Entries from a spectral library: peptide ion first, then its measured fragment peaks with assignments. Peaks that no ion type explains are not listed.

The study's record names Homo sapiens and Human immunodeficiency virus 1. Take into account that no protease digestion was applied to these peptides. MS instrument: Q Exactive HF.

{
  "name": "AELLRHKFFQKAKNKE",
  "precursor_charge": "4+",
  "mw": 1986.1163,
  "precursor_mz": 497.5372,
  "msms": [[1787.039, 100, "y14"], [1987.118, 77, "prec"], [1770.018, 37, "y14-NH3"], [1916.080, 33, "y15"], [1673.956, 24, "y13"], [994.063, 21, "prec 2+"], [173.092, 21, "a2"], [1139.618, 14, "y9"], [848.509, 14, "b7"], [1840.067, 14, "b15"], [201.086, 14, "b2"], [992.552, 11, "y8"], [589.329, 7, "y5"], [200.139, 7, "int. KA"], [1270.704, 6, "b10"], [1398.794, 6, "b11"], [894.023, 6, "y14 2+"], [717.425, 5, "y6"], [148.060, 5, "y1"], [720.413, 4, "b6"], [518.292, 4, "y4"], [423.241, 4, "y7 2+"], [639.365, 3, "y15 3+"], [243.145, 3, "int. KN"], [328.233, 3, "int. KAK"], [276.155, 3, "y2"], [583.356, 3, "b5"], [390.198, 3, "y3"], [295.168, 2, "y5 2+"]]
}
Match confidence: 0.99